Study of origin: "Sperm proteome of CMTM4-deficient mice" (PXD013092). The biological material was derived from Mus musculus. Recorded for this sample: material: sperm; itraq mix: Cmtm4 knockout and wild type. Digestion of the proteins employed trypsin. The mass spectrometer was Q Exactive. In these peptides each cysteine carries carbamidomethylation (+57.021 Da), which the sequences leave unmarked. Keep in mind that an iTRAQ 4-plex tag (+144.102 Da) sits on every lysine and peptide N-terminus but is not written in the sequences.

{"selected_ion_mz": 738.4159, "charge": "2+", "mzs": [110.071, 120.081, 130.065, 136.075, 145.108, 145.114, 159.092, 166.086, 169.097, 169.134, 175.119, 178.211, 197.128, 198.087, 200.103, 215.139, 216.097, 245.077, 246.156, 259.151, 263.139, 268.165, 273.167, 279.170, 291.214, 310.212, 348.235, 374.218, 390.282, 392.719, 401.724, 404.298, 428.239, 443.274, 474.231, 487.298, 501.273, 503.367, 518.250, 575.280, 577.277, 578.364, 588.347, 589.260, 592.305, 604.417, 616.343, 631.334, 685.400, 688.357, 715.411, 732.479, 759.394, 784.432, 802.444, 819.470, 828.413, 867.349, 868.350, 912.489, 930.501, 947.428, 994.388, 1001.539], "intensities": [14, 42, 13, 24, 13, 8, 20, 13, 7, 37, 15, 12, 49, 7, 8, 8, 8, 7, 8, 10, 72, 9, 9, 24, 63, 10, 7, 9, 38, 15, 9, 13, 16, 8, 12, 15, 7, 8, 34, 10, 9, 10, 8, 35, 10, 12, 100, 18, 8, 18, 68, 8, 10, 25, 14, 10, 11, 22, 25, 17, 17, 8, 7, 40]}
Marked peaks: 166.086 (y1); 279.170 (y2); 273.167 (b1); 374.218 (b2); 487.298 (b3); 616.343 (b4); 715.411 (b5); 802.444 (b6); 930.501 (b7); 1001.539 (b8); 784.432 (b6-H2O); 912.489 (b7-H2O); 588.347 (a4); 268.165 (internal-APV); 310.212 (internal-PVI); 120.081 (imm. F); 145.108 (whole tag)
Call: QTLEVSQAPVIF
Confidence: 0.99
PTMs: only the fixed ones; Elemental formula: C65[13C]3H110N15[15N]O20; Intensity explained: 35%; Backbone bonds with an ion: 10 of 11; Cleavage: one end was not made by the enzyme; Order not shown by the fragments: P9-V10